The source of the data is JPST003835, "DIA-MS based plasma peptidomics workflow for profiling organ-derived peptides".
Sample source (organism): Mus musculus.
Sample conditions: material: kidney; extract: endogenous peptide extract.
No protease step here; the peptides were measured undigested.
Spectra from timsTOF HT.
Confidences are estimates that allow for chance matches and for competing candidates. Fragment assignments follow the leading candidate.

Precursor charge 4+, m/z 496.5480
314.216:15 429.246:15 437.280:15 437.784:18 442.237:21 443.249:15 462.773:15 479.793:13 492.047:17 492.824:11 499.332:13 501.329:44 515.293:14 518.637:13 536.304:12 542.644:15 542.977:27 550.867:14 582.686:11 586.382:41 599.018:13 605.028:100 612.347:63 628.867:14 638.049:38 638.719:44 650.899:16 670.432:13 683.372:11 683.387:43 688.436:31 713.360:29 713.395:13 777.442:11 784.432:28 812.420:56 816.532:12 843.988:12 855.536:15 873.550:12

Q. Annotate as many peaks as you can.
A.
688.436,y7+
816.532,y8+
873.550,y9+
437.280,y9++
501.329,y10++
550.867,y11++
586.382,y12++
650.899,y13++
515.293,y16+++
605.028,y18+++
638.049,y19+++
612.347,b6+
683.387,b7+
812.420,b8+
442.237,b9++
670.432,y7-H2O+
855.536,y9-H2O+
784.432,a8+
492.047,parent-H2O++++

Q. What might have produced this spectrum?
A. AVLRGDAEAVKGKGSGKVLK
Certainty: very strong

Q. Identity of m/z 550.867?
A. Identity of m/z 550.867: y11++ - the last 11 residues (VKGKGSGKVLK), charge 2+.

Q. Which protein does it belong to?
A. Legumain (Lgmn, O89017), residues 117 to 136.

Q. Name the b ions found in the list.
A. b6, b7, b8 and b9.

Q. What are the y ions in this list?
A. y7, y8, y9, y10, y11, y12, y13, y16, y18 and y19.